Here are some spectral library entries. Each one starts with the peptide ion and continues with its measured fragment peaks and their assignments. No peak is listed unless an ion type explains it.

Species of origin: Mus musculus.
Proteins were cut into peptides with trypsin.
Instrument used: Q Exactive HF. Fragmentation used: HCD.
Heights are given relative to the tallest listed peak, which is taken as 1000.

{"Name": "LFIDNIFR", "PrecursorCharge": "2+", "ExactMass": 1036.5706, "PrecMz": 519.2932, "ms2": {"120.08": [1000, "immonium F"], "158.09": [40, "y1-NH3+"], "175.12": [157, "y1+"], "200.14": [19, "int. NI-CO"], "201.12": [30, "int. ID-CO"], "228.13": [20, "int. NI"], "229.12": [31, "int. ID"], "230.08": [47, "int. DN"], "233.16": [700, "a2+"], "261.16": [202, "b2+"], "305.16": [64, "y2-NH3+"], "322.19": [58, "y2+"], "343.16": [70, "int. IDN"], "435.27": [27, "y3+"], "456.24": [21, "int. IDNI"], "490.23": [20, "int. FIDN"], "532.29": [26, "y4-NH3+"], "549.31": [294, "y4+"], "647.31": [24, "y5-NH3+"], "664.34": [305, "y5+"], "777.43": [511, "y6+"], "924.49": [130, "y7+"]}}
Confidence: very high